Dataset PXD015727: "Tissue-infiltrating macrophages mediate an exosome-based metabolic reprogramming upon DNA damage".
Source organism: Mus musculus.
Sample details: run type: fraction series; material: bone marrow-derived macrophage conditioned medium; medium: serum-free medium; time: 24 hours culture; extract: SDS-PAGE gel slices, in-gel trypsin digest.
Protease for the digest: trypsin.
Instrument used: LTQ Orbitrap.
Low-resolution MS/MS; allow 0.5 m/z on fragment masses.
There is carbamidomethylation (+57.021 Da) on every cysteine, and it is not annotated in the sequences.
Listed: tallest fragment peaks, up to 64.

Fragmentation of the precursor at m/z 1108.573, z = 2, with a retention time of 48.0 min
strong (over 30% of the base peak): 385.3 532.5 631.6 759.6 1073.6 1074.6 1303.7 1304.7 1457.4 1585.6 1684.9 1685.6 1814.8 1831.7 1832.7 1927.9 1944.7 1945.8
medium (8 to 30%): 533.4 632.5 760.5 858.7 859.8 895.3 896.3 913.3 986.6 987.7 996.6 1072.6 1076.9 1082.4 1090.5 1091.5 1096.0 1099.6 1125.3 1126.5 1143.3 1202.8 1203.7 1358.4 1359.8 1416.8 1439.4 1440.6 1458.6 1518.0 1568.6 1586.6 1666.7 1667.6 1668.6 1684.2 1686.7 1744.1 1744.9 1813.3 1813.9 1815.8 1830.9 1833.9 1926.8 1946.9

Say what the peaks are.
y3 +LPR	385.3
y4 +F	532.5
y5 +V	631.6
y6 +Q	759.6
y7 +V	858.7
y8 +Q	986.6
y9 +S	1073.6
y10 +E	1202.8
y11 +T	1303.7
y12 +L	1416.8
y13 +T	1518.0
y15 +PE	1744.1
b8	913.3
b10 +TE	1143.3
b14	1585.6
b15 +V	1684.9
b16 +F	1831.7
b8-H2O	895.3
b9-H2O	996.6
b10-NH3	1126.5
b16-H2O	1813.9
prec-H2O++	1099.6
y4 isotope	533.4
y5 isotope	632.5
y6 isotope	760.5
y7 isotope	859.8
y8 isotope	987.7
y9 isotope	1074.6
y10 isotope	1203.7
y11 isotope	1304.7
b14 isotope	1586.6
b16 isotope	1832.7

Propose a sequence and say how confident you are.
{"AWTNPETLTESQVQVFLPR": "99%"}

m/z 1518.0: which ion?
m/z 1518.0 is due to y13, that is, the last 13 residues (TLTESQVQVFLPR), charge 1+.

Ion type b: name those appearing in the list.
b8, b10, b14, b15 and b16.

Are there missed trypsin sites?
Missed cleavages: none.

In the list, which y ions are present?
y3, y4, y5, y6, y7, y8, y9, y10, y11, y12, y13 and y15.